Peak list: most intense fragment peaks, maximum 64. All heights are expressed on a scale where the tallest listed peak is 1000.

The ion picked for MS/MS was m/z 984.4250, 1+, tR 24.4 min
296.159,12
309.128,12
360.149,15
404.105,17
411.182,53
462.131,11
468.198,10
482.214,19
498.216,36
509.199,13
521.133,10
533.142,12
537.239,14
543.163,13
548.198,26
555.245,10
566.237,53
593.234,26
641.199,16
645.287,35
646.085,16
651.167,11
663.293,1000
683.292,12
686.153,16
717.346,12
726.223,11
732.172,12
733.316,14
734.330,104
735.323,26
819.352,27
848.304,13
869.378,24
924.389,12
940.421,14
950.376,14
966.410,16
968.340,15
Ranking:
1) SYAPPTDSF	99%
Chemical formula: C45H61N9O16; Error: -6.0 ppm; Matched intensity: 76%; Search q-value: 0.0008; Source protein: Serine/threonine-protein kinase Sgk1 (SGK1, O00141); Location: 422-430; Neutral mass: 983.418 Da; Residues the ladder does not order: S1-Y2, P5-S8
Peak assignments:
296.159,12 <PPT internal>
309.128,12 <?>
360.149,15 <?>
404.105,17 <?>
411.182,53 <PPTD internal>
462.131,11 <?>
468.198,10 <?>
482.214,19 <?>
498.216,36 <b_5-H2O>
509.199,13 <?>
521.133,10 <?>
533.142,12 <?>
537.239,14 <?>
543.163,13 <?>
548.198,26 <?>
555.245,10 <?>
566.237,53 <y_5>
593.234,26 <?>
641.199,16 <?>
645.287,35 <y_6-H2O>
646.085,16 <?>
651.167,11 <?>
663.293,1000 <y_6>
683.292,12 <?>
686.153,16 <?>
717.346,12 <?>
726.223,11 <?>
732.172,12 <?>
733.316,14 <?>
734.330,104 <y_7>
735.323,26 <y_7 13C>
819.352,27 <b_8>
848.304,13 <?>
869.378,24 <?>
924.389,12 <?>
940.421,14 <?>
950.376,14 <?>
966.410,16 <prec-H2O>
968.340,15 <?>

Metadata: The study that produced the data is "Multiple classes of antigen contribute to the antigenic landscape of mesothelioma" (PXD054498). Sample: Homo sapiens. Experimental condition: material: pleural effusion cells; clinical group: epithelioid malignant pleural mesothelioma; extract: HLA class I peptides (W6/32 immunoprecipitation). Proteolytic digestion was not part of the sample preparation. Instrument used: Bruker Daltonics timsTOF series.